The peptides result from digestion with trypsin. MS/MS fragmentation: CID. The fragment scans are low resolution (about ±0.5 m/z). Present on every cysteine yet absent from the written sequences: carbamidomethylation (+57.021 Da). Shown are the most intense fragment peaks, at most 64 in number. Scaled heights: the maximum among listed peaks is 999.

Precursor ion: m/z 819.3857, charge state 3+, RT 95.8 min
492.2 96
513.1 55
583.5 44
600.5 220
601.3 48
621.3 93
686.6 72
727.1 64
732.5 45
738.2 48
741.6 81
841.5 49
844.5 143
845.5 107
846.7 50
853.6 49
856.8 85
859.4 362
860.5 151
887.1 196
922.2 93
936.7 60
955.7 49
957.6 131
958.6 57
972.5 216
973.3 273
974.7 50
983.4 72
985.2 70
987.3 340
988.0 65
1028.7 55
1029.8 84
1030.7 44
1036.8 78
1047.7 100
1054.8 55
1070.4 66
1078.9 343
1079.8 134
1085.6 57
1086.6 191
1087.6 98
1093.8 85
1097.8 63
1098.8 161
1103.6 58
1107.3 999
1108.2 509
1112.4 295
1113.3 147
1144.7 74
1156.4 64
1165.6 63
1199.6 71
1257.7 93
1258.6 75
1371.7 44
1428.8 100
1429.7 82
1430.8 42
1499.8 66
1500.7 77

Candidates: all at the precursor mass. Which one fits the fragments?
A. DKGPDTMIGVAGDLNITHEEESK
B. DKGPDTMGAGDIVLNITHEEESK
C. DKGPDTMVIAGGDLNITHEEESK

Candidate C.

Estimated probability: 90%
Annotated peaks:
492.2,y4
621.3,y5
859.4,y7
972.5,y8
1086.6,y9
1199.6,y10
600.5,y10²⁺
1371.7,y12
1428.8,y13
1499.8,y14
856.8,y16²⁺
922.2,y17²⁺
1078.9,y20²⁺
1107.3,y21²⁺
844.5,b8
957.6,b9
1028.7,b10
1085.6,b11
1257.7,b13
1047.7,b20²⁺
1112.4,b21²⁺
860.5,y7 isotope
958.6,b9 isotope
1087.6,y9 isotope
1258.6,b13 isotope
1429.7,y13 isotope
1500.7,y14 isotope